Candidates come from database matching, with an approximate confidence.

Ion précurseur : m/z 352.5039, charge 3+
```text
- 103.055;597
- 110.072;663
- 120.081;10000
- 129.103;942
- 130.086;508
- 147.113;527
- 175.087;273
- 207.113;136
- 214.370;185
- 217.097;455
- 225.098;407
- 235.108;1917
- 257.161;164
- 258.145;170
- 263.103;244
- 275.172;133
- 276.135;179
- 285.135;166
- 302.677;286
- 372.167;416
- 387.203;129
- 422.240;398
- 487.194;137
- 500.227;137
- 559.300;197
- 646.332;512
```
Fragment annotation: 110.072 is immonium H, 120.081 is immonium F, 129.103 is y1-H2O, 130.086 is y1-NH3, 147.113 is y1, 225.098 is int. SH, 235.108 is a2, 257.161 is y2-H2O, 258.145 is y2-NH3, 263.103 is b2, 275.172 is y2, 276.135 is int. FQ, 285.135 is int. HF, 372.167 is int. FSH, 422.240 is y3, 487.194 is int. DFSH, 500.227 is int. SHFQ, 559.300 is y4, 646.332 is y5
Proposed sequence: FDFSHFQK [99%]
Molecular formula: C51H66N12O13; Mass error: +2.5 ppm; Explained intensity: 90%; Precursor neutral mass: 1054.490 Da

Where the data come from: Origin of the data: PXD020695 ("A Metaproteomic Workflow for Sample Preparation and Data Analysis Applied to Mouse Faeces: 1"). Conditions of this sample: organism: mouse gut metagenome; material: faeces. Digestion enzyme: trypsin. The mass spectrometer used was Q Exactive HF, with HCD as the fragmentation method.